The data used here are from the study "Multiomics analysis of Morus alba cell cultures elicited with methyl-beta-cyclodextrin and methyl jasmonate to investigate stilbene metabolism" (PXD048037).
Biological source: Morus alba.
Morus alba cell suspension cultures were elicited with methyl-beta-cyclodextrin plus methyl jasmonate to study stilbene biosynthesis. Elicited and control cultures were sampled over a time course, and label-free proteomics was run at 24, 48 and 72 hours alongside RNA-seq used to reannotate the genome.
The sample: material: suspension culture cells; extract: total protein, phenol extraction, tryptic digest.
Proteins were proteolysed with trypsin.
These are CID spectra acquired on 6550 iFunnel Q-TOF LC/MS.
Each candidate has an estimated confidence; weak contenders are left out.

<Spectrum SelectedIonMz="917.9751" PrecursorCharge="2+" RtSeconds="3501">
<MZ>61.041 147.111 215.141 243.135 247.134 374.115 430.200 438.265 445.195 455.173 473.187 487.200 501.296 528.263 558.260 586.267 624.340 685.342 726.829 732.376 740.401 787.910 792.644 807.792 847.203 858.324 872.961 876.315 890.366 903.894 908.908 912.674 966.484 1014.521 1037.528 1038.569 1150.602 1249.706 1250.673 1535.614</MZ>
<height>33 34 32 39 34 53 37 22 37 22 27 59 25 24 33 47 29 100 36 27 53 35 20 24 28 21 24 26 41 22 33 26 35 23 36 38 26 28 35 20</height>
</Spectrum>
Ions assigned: 147.111 = y1, 438.265 = y3, 624.340 = y5, 966.484 = y8, 1037.528 = y9, 1150.602 = y10, 732.376 = y13²⁺, 243.135 = b2, 487.200 = b4, 586.267 = b5, 685.342 = b6, 787.910 = y14-H2O²⁺, 215.141 = a2, 374.115 = internal EED, 473.187 = internal EEDV
What it could be:
- LEEDVVIANLDADKYK 0.99
Modified residues: none | Chemical formula: C81H131N19O29 | Monoisotopic mass: 1833.9360 Da | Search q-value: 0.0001 | Order not fixed by the main ion series: L1-E2, N9-D11, A12-D13, K14-Y15